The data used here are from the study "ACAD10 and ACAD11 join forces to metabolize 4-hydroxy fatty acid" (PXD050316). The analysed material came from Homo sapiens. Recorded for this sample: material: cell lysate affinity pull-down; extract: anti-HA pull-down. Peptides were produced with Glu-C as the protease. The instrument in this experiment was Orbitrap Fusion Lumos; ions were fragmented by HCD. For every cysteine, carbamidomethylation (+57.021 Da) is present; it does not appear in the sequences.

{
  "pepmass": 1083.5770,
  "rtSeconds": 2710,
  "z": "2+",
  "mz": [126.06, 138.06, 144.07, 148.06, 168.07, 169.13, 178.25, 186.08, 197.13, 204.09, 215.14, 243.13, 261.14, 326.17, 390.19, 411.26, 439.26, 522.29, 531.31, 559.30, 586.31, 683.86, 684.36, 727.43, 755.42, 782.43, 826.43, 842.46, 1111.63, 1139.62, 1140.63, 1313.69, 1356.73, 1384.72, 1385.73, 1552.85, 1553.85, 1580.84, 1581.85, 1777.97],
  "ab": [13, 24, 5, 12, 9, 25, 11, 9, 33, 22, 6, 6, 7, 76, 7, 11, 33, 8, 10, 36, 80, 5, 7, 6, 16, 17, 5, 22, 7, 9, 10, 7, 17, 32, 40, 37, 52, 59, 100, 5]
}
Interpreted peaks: 148.06 is y1 +E, 261.14 is y2 +I, 390.19 is y3 +E, 586.31 is y5 +PV, 782.43 is y7 +PV, 559.30 is b5, 755.42 is b7 +PV, 842.46 is b8 +S, 1139.62 is b11 +PSI, 1313.69 is b13 +SS, 1384.72 is b14 +A, 1580.84 is b16 +PV, 243.13 is y2-H2O, 683.86 is b14-H2O^2, 531.31 is a5, 727.43 is a7, 1111.63 is a11, 1356.73 is a14, 1552.85 is a16, 326.17 is int. PVE, 439.26 is int. PVEI, 522.29 is int. PVPVE, 684.36 is b14-H2O^2 M+1, 1140.63 is b11 M+1, 1385.73 is b14 M+1, 1553.85 is a16 M+1, 1581.85 is b16 M+1
Match: MRSALPVSPSISSAPVPVEIE, probability 99%
Calculated monoisotopic mass: 2165.1402 Da
Precursor error: -0.3 ppm
Intensity explained: 80%
Bond coverage: 10 of 20
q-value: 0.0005
Protein's organism: Homo sapiens